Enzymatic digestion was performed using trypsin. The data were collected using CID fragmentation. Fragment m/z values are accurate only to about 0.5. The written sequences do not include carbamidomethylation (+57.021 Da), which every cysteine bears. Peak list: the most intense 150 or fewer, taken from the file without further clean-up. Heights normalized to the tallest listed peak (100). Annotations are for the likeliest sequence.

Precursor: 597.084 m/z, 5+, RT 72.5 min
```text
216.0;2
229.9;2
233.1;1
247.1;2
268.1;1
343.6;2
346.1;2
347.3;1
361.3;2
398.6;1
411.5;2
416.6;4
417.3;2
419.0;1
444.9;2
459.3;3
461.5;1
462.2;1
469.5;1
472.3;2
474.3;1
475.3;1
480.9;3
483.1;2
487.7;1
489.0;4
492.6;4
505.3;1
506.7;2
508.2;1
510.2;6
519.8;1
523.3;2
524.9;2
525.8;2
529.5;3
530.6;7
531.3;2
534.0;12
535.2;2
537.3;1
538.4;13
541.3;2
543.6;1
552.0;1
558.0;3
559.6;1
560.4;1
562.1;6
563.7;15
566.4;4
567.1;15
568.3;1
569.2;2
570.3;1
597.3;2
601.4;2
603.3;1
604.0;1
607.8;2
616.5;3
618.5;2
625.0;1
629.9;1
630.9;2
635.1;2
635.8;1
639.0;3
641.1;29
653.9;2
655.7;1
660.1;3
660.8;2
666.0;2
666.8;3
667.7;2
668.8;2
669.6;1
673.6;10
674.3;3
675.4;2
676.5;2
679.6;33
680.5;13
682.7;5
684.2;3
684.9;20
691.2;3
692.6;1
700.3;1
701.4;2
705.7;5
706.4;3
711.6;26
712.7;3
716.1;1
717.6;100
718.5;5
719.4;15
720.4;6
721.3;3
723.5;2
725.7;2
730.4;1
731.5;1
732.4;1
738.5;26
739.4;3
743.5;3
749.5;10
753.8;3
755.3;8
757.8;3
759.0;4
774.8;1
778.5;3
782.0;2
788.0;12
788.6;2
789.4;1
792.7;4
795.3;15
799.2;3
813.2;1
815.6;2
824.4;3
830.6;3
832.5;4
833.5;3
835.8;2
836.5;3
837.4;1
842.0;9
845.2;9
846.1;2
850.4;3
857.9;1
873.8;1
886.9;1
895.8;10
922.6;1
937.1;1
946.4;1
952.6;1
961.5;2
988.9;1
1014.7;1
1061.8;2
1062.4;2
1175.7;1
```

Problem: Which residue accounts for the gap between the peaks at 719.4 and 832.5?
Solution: Difference 113.1, in line with leucine or isoleucine (L/I) (residue mass 113.1).

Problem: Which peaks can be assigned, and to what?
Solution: y11^2 738.5, y12^2 788.0, y13^2 845.2, y13^3 563.7, y14^2 895.8, y15^3 641.1, y16^3 679.6, y17^3 717.6, b2 247.1, b6 719.4, b7 832.5, y20^3 or b21^3 842.0, b6 13C 720.4

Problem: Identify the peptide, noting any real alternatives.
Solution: {"FVVLEMINDMTNVEDEHLQHQFHR": "99%"}